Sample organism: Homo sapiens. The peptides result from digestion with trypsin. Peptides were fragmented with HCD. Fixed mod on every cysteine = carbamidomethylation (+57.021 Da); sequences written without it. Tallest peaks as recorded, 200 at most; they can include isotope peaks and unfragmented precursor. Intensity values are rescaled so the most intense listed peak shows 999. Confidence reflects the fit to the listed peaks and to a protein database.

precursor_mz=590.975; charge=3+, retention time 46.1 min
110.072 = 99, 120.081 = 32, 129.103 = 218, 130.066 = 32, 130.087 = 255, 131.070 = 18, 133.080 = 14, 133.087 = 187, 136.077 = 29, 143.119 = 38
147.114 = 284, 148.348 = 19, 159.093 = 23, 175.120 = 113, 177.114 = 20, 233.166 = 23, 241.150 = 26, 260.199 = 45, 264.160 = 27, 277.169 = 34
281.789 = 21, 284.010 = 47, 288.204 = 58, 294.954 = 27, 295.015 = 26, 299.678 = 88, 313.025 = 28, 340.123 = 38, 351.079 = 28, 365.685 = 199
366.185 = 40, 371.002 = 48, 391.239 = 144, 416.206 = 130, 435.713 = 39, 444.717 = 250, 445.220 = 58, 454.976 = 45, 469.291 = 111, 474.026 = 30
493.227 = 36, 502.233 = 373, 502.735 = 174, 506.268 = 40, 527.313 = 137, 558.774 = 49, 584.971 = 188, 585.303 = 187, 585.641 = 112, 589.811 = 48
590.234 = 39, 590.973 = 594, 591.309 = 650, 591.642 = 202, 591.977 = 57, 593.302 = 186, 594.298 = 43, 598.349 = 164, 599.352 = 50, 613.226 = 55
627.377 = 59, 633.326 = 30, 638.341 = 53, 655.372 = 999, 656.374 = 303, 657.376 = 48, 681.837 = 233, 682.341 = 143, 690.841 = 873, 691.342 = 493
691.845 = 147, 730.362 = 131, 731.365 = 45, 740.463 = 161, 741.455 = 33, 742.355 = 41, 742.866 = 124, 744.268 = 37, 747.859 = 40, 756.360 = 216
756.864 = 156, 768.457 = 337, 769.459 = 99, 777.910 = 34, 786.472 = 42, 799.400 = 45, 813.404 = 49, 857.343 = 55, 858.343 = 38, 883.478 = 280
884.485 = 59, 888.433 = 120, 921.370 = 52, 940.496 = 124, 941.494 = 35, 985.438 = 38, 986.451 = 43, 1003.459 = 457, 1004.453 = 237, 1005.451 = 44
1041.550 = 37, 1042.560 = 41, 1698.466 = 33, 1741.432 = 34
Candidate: RLAWAGLN[Deamidated]GTHSDMLK (99%)
Modifications: deamidation on N8; Chemical formula: C77H123N23O23S; Calculated monoisotopic mass: 1769.8883 Da; Matched intensity: 84%; Bonds covered: 12 of 15; Neutral mass: 1769.903 Da
Annotated peaks:
110.072  imm H
129.103  y1-H2O
130.087  y1-NH3
147.114  y1
159.093  imm W
260.199  y2
264.160  b4 2+
299.678  b5 2+
365.685  y6 2+
366.185  y6 2+ 13C
391.239  y3
416.206  y7 2+
435.713  y8-H2O 2+
444.717  y8 2+
445.220  y8 2+ 13C
493.227  y9-H2O 2+
502.233  y9 2+
502.735  y9 2+ 13C
506.268  y4
527.313  b4
558.774  y10 2+
584.971  prec-H2O 3+
585.303  prec-H2O 3+ 13C
585.641  prec-H2O 3+ 13C2
590.973  prec 3+
591.309  prec 3+ 13C
591.642  prec 3+ 13C2
591.977  prec 3+ 13C3
593.302  y5
598.349  b5
599.352  b5 13C
627.377  a6
633.326  b12 2+
638.341  b6-NH3
655.372  b6
656.374  b6 13C
657.376  b6 13C2
681.837  b13-H2O 2+
682.341  b13-H2O 2+ 13C
690.841  b13 2+
691.342  b13 2+ 13C
691.845  b13 2+ 13C2
730.362  y6
731.365  y6 13C
740.463  a7
742.355  y14-H2O 2+
756.360  b14 2+
756.864  b14 2+ 13C
768.457  b7
769.459  b7 13C
799.400  y15-NH3 2+
813.404  y7-H2O
883.478  b8
884.485  b8 13C
888.433  y8
940.496  b9
941.494  b9 13C
985.438  y9-H2O
1003.459  y9
1041.550  b10
1042.560  b10 13C